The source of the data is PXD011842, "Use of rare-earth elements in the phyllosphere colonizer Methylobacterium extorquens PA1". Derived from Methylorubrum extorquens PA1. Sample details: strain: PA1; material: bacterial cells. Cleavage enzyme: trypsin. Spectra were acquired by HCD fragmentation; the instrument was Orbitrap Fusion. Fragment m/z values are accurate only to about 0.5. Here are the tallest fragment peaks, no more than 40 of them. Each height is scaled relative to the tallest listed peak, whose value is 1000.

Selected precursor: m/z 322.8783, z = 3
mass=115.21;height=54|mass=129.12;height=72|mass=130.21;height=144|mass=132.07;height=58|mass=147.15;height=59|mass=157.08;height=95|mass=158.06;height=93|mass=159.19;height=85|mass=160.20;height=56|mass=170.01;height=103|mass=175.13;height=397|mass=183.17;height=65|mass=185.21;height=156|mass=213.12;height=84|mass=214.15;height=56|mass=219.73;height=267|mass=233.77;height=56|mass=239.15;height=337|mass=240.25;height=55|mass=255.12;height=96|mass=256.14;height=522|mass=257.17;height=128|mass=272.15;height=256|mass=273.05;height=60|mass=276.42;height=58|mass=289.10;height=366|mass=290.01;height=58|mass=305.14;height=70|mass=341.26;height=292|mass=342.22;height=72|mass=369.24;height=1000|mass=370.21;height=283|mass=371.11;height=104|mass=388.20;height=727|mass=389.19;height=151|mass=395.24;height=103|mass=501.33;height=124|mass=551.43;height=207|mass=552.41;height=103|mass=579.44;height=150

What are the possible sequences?
VRLPLVNR
Conf.: secure, 99%

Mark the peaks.
157.08  y1-H2O
175.13  y1
185.21  b3 2+
233.77  b4 2+
239.15  b2-NH3
256.14  b2
272.15  y2-NH3
289.10  y2
341.26  a3
369.24  b3
388.20  y3
389.19  y3 isotope
501.33  y4
579.44  b5

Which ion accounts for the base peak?
m/z 369.24: b3, the first 3 residues (VRL), charge 1+.

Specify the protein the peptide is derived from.
Valine--tRNA ligase (valS, A0AAX3WGP4), residues 252 to 259.

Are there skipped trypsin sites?
No cut occurred after R2, so the count is 1.

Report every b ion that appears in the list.
b2, b3, b4 and b5.